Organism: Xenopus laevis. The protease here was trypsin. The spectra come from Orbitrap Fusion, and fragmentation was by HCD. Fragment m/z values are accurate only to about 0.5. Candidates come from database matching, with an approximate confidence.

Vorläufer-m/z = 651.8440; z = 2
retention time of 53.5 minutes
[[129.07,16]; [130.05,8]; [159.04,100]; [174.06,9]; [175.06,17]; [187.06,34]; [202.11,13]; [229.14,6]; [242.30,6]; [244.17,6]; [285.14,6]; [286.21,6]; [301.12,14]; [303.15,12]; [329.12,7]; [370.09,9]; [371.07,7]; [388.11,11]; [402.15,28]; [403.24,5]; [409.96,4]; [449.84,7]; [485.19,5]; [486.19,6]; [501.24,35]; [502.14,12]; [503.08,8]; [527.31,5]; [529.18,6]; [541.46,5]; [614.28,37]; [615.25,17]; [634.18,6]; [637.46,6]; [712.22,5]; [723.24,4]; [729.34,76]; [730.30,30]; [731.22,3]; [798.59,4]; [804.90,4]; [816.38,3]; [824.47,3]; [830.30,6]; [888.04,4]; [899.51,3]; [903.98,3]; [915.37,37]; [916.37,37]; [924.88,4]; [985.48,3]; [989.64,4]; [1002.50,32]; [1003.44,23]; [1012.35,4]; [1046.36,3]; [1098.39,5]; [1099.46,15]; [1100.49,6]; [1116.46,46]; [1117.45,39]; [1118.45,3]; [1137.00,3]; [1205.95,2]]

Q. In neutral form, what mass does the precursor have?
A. It comes to 1301.673 Da, via (m/z − 1.00728) × 2.

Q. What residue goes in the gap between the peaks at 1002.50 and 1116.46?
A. gap=113.96; residue=asparagine (N); residue mass=114.04

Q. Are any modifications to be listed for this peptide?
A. The answer is no.

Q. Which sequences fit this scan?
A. SVNSWDIVVQR
How sure: 0.99

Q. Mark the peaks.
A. 175.06 [y1] | 303.15 [y2] | 402.15 [y3] | 501.24 [y4] | 614.28 [y5] | 729.34 [y6] | 915.37 [y7] | 1002.50 [y8] | 1116.46 [y9] | 187.06 [b2] | 301.12 [b3] | 388.11 [b4] | 285.14 [y2-H2O] | 985.48 [y8-NH3] | 1099.46 [y9-NH3] | 370.09 [b4-H2O] | 403.24 [y3 13C] | 502.14 [y4 13C] | 615.25 [y5 13C] | 730.30 [y6 13C] | 1003.44 [y8 13C] | 1117.45 [y9 13C]